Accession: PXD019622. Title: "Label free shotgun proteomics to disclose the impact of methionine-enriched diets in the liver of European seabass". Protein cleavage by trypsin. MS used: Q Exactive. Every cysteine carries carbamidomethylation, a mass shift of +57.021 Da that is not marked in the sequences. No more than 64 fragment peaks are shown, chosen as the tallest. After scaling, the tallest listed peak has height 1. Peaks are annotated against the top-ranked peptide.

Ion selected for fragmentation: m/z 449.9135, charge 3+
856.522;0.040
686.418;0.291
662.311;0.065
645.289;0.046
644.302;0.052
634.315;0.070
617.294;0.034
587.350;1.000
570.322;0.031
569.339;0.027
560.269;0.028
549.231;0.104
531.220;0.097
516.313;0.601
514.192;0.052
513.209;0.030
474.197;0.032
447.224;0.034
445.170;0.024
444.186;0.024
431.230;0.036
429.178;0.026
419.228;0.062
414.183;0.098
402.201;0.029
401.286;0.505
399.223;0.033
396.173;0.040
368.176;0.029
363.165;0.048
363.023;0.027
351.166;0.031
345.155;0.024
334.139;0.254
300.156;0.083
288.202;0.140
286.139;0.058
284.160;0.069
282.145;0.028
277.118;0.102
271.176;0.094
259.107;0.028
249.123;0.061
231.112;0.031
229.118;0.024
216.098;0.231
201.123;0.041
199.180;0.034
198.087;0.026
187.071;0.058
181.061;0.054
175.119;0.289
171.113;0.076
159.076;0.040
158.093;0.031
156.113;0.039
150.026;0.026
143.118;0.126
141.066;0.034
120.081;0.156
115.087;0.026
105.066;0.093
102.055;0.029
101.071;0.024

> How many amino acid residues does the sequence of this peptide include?
Number of residues: 12.

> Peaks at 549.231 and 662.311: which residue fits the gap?
Here the gap is 113.080, a match for leucine or isoleucine (L/I) with its residue mass of 113.084.

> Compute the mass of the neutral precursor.
1346.719 Da, the result of (m/z minus 1.00728) times 3.

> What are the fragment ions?
175.12 = y1 +R, 288.20 = y2 +I, 401.29 = y3 +L, 516.31 = y4 +D, 587.35 = y5 +A, 686.42 = y6 +V, 856.52 = y8 +GI, 216.10 = b2 +SQ, 363.17 = b3 +F, 549.23 = b5 +EG, 662.31 = b6 +I, 158.09 = y1-NH3, 271.18 = y2-NH3, 569.34 = y5-H2O, 570.32 = y5-NH3, 198.09 = b2-H2O, 345.16 = b3-H2O, 474.20 = b4-H2O, 531.22 = b5-H2O, 644.30 = b6-H2O, 645.29 = b6-NH3, 634.32 = a6, 143.12 = int(GI-CO), 159.08 = int(EG-CO), 171.11 = int(GI), 187.07 = int(EG), 201.12 = int(DL-CO), 229.12 = int(DL), 249.12 = int(FE-CO), 259.11 = int(FE-H2O), 277.12 = int(FE), 282.15 = int(EGI-H2O), 286.14 = int(VAD), 300.16 = int(EGI), 334.14 = int(FEG), 399.22 = int(EGIV), 447.22 = int(FEGI), 101.07 = immonium Q, 102.06 = immonium E, 120.08 = immonium F

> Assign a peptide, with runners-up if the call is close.
SQFEGIVADLIR [99%]

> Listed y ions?
y1, y2, y3, y4, y5, y6 and y8.

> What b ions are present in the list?
b2, b3, b5 and b6.

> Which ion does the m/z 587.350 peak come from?
It is y5 at m/z 587.350: the last 5 residues (ADLIR), charge 1+.

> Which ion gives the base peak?
The peak at m/z 587.350 belongs to y5, i.e. the last 5 residues (ADLIR), charge 1+.